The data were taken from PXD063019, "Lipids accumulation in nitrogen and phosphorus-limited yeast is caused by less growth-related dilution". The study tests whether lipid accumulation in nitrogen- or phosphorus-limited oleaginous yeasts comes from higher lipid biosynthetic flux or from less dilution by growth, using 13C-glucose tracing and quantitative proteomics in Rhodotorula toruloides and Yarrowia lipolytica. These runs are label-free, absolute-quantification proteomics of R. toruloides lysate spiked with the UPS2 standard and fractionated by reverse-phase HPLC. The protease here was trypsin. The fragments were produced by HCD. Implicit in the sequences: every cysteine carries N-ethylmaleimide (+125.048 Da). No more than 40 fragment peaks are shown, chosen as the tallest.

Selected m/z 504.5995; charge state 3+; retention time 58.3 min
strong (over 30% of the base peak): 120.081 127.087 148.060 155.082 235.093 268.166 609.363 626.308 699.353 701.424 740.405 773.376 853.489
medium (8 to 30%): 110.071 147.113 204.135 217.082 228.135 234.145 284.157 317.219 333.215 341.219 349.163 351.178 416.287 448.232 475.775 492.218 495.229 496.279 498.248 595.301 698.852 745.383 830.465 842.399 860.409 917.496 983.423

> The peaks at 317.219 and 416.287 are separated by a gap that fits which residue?
The spacing of 99.068 matches valine (V), whose residue mass is 99.068.

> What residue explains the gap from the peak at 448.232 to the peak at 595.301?
The observed gap, 147.069, agrees with the residue mass of phenylalanine (F), 147.068.

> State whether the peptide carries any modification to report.
None to report.

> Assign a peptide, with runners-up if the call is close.
  PNHVFSEGDIVLGK (99%)

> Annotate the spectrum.
- 147.113: y1
- 204.135: y2
- 317.219: y3
- 416.287: y4
- 701.424: y7
- 830.465: y8
- 917.496: y9
- 349.163: b3
- 448.232: b4
- 595.301: b5
- 983.423: b9
- 492.218: b9(2+)
- 699.353: y13-NH3(2+)
- 351.178: int NHV
- 498.248: int NHVF
- 110.071: imm H
- 120.081: imm F